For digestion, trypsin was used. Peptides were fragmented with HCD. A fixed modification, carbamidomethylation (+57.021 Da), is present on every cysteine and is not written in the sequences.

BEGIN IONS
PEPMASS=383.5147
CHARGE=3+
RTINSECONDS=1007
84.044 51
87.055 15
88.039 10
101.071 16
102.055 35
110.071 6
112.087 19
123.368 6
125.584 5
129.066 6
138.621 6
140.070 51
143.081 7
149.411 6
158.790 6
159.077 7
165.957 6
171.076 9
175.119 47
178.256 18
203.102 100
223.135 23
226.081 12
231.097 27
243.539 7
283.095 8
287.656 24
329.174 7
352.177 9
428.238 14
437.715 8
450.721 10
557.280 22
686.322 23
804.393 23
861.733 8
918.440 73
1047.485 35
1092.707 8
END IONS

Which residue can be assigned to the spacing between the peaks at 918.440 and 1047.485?
Between the peaks lies a gap of 129.045, matching glutamate (E), for which the residue mass is 129.043.

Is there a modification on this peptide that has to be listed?
No, there is none to report.

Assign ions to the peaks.
175.12 [y1]; 223.14 [y3^2]; 287.66 [y4^2]; 352.18 [y5^2]; 804.39 [y6]; 918.44 [y7]; 1047.49 [y8]; 231.10 [b2]; 428.24 [y3-17]; 557.28 [y4-17]; 686.32 [y5-17]; 450.72 [y7-18^2]; 203.10 [a2]; 84.04 [imm(E-18)]; 87.06 [imm(N)]; 102.06 [imm(E)]; 112.09 [imm(R-17)]

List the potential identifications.
TENTEENRR, probability 0.99

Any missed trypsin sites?
Total missed: 1 (after R8).

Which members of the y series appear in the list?
y1, y3, y4, y5, y6, y7 and y8.

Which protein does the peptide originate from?
Fructose-bisphosphate aldolase A (ALDOA, P00883, Oryctolagus cuniculus), residues 49 to 57; it is shared, with other genes numbering 1.

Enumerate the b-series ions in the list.
b2.